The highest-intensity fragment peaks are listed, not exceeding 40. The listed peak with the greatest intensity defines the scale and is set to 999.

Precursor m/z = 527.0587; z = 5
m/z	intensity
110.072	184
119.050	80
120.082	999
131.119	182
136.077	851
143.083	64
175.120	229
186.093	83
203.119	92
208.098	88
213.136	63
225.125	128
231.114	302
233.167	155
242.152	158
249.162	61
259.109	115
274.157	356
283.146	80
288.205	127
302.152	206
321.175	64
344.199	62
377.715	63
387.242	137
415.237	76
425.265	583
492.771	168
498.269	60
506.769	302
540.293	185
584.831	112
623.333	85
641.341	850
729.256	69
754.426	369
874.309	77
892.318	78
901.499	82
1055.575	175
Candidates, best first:
1) (ac)-LQEGYDHSYYFIATFITDHIR | 90%
Theoretical neutral mass: 2630.2442 Da | From protein: S-formylglutathione hydrolase (ESD, P10768) | Residues: 254-274 | Taxon: Homo sapiens | Observed mass: 2630.257 Da
Peak annotations: Imm-H (110.072) | Imm-F (120.082) | Imm-Y (136.077) | y1 (175.120) | y3++ (213.136) | y2 (288.205) | y5++ (321.175) | y6++ (377.715) | y3 (425.265) | y8-H2O++ (492.771) | y4 (540.293) | y10-H2O++ (584.831) | y5-H2O (623.333) | y5 (641.341) | y6 (754.426) | y7 (901.499) | y9-H2O (1055.575)

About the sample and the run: The origin of the sample is Homo sapiens. Digest: trypsin. The peptide ions were fragmented by HCD.